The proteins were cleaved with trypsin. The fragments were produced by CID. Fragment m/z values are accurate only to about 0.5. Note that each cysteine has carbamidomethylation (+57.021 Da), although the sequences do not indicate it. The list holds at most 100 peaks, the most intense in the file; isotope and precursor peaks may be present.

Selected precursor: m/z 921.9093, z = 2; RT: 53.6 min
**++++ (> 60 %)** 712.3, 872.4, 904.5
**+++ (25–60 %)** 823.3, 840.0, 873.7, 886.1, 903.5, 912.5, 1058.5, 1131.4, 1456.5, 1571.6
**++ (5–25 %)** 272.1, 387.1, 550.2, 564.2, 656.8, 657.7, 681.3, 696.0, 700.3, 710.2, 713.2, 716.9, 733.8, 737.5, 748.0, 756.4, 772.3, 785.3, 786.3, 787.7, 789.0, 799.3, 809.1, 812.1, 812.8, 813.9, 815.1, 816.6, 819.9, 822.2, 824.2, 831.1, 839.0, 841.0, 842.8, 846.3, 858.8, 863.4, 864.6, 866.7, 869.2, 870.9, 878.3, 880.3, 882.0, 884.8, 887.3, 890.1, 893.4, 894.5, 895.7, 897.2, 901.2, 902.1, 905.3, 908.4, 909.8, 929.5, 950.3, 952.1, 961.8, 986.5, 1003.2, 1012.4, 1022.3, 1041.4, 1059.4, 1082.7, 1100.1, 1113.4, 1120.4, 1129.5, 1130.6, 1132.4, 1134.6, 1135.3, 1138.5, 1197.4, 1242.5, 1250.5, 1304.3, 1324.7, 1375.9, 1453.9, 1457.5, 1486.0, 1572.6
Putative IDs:
1. AAVDEDLAEGCPDLDPR	very strong
PTMs: only the fixed ones | Calculated mass: 1841.8102 Da | Error: -3.3 ppm | Matched intensity: 31% | Bond coverage: 8 of 16 | Observed mass: 1841.804 Da
Peak identities: 712.3 y6, 872.4 y7, 1131.4 b11, 1456.5 b14, 1058.5 y9, 1571.6 b15, 713.2 y6 iso1, 1457.5 b14 iso1, 785.3 b8, 1059.4 y9 iso1, 1572.6 b15 iso1, 1132.4 b11 iso1, 1242.5 y11, 1113.4 b11-H2O, 272.1 y2, 1129.5 y10, 387.1 y3, 929.5 y8, 1130.6 y10 iso1, 786.3 b8 iso1, 1041.4 y9-NH3